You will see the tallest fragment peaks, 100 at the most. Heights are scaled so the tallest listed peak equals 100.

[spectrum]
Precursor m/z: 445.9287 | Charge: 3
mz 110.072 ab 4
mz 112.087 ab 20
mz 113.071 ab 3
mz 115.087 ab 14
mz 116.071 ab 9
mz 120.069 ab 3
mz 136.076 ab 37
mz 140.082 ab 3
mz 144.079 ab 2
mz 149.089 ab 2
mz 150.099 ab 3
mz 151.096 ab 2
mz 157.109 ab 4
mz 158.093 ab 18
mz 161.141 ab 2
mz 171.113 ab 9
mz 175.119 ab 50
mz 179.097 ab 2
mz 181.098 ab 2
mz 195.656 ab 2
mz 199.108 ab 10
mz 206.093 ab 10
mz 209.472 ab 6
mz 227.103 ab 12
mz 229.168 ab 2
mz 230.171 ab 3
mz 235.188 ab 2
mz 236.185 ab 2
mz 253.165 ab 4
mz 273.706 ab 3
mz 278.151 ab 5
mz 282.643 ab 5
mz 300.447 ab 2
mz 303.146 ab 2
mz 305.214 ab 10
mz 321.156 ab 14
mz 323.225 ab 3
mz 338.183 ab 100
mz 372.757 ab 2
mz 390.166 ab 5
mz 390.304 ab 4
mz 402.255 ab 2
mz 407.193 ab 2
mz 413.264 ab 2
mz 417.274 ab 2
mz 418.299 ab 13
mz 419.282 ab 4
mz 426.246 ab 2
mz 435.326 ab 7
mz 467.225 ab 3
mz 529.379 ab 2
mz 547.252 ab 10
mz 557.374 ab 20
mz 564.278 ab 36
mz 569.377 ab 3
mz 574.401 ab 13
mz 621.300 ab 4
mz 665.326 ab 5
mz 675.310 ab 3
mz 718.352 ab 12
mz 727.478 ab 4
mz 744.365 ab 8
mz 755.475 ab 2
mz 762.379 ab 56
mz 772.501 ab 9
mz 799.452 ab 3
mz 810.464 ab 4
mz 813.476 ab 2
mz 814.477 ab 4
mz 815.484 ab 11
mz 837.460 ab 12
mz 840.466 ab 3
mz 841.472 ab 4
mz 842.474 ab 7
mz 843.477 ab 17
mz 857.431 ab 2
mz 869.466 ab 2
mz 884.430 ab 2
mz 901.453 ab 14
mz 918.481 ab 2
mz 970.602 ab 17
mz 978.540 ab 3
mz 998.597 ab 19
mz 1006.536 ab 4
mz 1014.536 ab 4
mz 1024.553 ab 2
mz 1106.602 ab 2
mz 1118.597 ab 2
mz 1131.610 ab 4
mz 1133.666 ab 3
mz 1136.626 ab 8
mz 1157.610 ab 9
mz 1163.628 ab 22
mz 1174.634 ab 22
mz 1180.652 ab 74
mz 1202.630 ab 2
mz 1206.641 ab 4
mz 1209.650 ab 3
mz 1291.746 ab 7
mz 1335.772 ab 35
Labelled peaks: 338.18: y(2), 762.38: y(6), 175.12: y(1), 136.08: immonium Y, 564.28: y(4), 1335.77: precursor, 112.09: immonium R-NH3, 557.37: b(2)-NH3, 998.60: b(6), 158.09: y(1)-NH3, 970.60: a(6), 901.45: y(7)-NH3, 321.16: y(2)-NH3, 574.40: b(2), 418.30: b(1), 227.10: int PE, 199.11: int PT, 547.25: y(4)-NH3, 305.21: intact tag, 772.50: b(4), 171.11: int PT-CO, 744.37: y(6)-H2O, 390.17: int PEY, 665.33: y(5), 282.64: y(4) 2+, 157.11: y(1)-H2O, 390.30: a(1), 467.23: y(3), 181.10: int PT-H2O, 918.48: y(7), 755.48: b(4)-NH3
Peptide: (+304.21)-LRPTPEYR
P(correct): 99%
Alternatives: none
Chemical formula: C54[13C]7H99N15[15N]2O16; Theoretical neutral mass: 1334.7631 Da; Precursor mass error: +0.9 ppm; Precursor neutral mass: 1334.764 Da; Stretches of unproven order: none

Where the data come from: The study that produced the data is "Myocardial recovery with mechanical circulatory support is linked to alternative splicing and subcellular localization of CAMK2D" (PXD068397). Taxonomy: Homo sapiens. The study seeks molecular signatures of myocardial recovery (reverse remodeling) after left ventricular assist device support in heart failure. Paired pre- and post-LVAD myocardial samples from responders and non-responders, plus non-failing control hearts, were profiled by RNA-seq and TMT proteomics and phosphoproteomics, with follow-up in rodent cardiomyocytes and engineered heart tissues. The peptides result from digestion with trypsin. The instrument in this experiment was Q Exactive HF-X. Fragment peaks have been charge-reduced to 1+ wherever their charge could be determined.